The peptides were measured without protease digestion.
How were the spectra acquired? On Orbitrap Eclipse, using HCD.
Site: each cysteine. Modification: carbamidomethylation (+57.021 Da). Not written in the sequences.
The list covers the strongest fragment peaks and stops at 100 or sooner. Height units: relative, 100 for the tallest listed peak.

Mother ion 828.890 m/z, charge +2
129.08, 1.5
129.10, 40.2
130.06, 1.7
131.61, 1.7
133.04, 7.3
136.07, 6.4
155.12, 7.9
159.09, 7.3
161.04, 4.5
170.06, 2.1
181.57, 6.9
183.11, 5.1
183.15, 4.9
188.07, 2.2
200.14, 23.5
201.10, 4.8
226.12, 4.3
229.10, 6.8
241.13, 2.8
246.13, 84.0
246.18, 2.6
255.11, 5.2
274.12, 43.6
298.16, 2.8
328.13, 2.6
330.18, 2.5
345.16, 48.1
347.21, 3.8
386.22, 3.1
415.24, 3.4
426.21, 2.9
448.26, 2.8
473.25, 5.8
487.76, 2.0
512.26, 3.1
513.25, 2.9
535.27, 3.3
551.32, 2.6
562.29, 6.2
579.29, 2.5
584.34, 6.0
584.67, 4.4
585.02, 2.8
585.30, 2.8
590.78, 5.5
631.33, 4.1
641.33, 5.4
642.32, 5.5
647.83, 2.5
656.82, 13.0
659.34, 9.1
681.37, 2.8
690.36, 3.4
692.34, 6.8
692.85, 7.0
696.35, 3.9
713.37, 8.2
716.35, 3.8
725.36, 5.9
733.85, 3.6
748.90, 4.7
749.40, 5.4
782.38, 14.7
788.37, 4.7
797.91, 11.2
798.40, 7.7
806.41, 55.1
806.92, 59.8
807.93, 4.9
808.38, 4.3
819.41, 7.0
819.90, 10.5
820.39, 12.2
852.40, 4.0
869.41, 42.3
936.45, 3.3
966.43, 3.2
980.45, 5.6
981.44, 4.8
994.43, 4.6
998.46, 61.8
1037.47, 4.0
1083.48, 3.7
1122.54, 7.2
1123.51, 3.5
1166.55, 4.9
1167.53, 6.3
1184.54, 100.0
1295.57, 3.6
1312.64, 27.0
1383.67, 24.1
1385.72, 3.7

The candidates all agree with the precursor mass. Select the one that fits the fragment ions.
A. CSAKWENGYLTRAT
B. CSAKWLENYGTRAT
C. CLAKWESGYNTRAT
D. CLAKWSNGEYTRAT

(C)
Matched b and y ion counts: 3 for A, 4 for B, 18 for C and 13 for D.

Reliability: confident, 99%
Assignments: a1+ (133.04) | imm. Y (136.07) | imm. W (159.09) | internal AK (200.14) | a2+ (246.13) | b2+ (274.12) | y3-NH3+ (330.18) | b3+ (345.16) | y3+ (347.21) | internal AKW (386.22) | y8-H2O++ (426.21) | y4+ (448.26) | b4+ (473.25) | internal YNTR (535.27) | y5+ (562.29) | b5-H2O+ (641.33) | y11++ (656.82) | b5+ (659.34) | y12++ (692.34) | y6+ (725.36) | b12++ (733.85) | y7+ (782.38) | b6+ (788.37) | p-H2O++ (819.90) | p-NH3++ (820.39) | y8+ (869.41) | y9-H2O+ (980.45) | y9-NH3+ (981.44) | y9+ (998.46) | y10-NH3+ (1167.53) | y10+ (1184.54) | y11+ (1312.64) | y12+ (1383.67)